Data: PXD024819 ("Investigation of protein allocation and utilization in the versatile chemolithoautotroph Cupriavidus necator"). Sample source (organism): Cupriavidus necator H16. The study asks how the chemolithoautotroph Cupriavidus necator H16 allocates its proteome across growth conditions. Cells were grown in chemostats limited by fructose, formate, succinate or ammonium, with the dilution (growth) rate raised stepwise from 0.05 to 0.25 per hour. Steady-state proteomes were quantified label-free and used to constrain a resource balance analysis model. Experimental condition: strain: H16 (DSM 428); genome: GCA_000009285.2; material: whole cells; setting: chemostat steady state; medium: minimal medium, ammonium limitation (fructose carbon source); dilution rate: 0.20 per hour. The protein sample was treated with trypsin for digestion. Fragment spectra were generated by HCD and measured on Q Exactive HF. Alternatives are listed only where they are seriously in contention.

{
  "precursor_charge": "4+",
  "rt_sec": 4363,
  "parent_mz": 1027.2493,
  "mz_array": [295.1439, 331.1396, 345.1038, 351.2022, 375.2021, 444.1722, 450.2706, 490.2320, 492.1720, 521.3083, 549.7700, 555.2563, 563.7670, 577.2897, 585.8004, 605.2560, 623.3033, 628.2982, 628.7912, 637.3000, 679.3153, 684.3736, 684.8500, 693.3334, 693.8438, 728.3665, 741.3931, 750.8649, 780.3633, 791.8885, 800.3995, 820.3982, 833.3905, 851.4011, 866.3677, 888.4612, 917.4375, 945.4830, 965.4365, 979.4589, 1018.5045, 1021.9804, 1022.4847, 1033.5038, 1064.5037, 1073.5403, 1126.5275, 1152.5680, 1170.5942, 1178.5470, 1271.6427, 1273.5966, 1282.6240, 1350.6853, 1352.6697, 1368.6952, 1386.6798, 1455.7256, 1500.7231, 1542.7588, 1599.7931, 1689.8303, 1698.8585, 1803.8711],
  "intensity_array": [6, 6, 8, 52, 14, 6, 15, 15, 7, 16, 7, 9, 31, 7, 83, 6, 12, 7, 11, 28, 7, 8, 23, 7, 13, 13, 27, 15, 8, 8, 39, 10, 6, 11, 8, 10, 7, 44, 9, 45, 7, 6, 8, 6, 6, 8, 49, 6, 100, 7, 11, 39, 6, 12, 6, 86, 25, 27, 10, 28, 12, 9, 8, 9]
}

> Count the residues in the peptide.
The peptide has 38 residues.

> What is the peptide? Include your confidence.
1. TNAPHSATAQFFINVVDNDFLNFSSPTPQGFGYAVFGK	high

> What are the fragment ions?
351.2022 → y3 +FGK
450.2706 → y4 +V
521.3083 → y5 +A
684.3736 → y6 +Y
741.3931 → y7 +G
888.4612 → y8 +F
945.4830 → y9 +G
1073.5403 → y10 +Q
1170.5942 → y11 +P
585.8004 → y11^2+
1271.6427 → y12 +T
1368.6952 → y13 +P
684.8500 → y13^2+
1455.7256 → y14 +S
728.3665 → y14^2+
1542.7588 → y15 +S
1689.8303 → y16 +F
1803.8711 → y17 +N
679.3153 → b7
780.3633 → b8 +T
851.4011 → b9 +A
979.4589 → b10 +Q
490.2320 → b10^2+
1126.5275 → b11 +F
563.7670 → b11^2+
1273.5966 → b12 +F
637.3000 → b12^2+
1386.6798 → b13 +I
693.8438 → b13^2+
1500.7231 → b14 +N
750.8649 → b14^2+
1599.7931 → b15 +V
800.3995 → b15^2+
1698.8585 → b16 +V
1021.9804 → b19^2+ +DND
1282.6240 → b23^2+
577.2897 → y11-17^2+
1350.6853 → y13-18
833.3905 → b9-18
555.2563 → b11-17^2+
628.2982 → b12-18^2+
628.7912 → b12-17^2+
791.8885 → b15-17^2+
295.1439 → int(FF)
345.1038 → int(DND)
375.2021 → int(FIN)
444.1722 → int(VDND)
492.1720 → int(DNDF)
1022.4847 → b19^2+ isotope